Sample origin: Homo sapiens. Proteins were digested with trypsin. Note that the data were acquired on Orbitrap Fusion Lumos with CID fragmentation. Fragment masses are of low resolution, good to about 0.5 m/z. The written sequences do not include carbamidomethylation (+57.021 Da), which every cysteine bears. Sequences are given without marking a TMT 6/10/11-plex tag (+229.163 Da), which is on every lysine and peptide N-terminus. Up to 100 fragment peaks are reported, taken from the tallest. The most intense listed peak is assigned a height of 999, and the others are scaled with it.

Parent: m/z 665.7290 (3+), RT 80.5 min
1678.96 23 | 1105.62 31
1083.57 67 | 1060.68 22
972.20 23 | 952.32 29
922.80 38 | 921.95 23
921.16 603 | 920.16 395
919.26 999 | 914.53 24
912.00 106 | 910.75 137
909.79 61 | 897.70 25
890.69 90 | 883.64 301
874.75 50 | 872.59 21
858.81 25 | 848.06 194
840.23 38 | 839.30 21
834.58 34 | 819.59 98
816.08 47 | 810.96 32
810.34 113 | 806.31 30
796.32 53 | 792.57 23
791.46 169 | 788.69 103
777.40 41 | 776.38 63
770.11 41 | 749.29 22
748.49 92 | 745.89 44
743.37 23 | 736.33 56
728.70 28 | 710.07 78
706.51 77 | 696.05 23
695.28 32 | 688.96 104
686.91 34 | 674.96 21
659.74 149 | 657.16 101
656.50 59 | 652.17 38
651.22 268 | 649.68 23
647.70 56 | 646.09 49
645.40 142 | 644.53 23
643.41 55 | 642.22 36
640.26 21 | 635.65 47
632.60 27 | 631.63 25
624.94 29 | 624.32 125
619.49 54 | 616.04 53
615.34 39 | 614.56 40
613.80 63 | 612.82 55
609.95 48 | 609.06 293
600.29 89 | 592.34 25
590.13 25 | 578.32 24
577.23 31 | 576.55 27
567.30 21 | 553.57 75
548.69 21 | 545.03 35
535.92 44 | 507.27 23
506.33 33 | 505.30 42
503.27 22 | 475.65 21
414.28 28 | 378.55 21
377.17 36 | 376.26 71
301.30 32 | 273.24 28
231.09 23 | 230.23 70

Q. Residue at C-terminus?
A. Lysine, symbol K.

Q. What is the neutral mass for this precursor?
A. Taking the proton mass 1.00728 off the m/z and then multiplying by 3 gives 1994.165 Da.

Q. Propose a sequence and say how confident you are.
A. ALYEALKENEK, almost certain, 99%

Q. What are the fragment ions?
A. y10++ 848.06, y9++ 791.46, precursor-H2O+++ 659.74, y7++ 645.40, b7++ 624.32, b10++ 810.34, b8++ 688.96, y4 748.49, b6 890.69, y8++ 710.07, b4 706.51, y5++ 553.57, y1 376.26, y3 619.49, y2 505.30, b1 301.30, y5 1105.62, a1 273.24, b2 414.28, y4 13C 749.29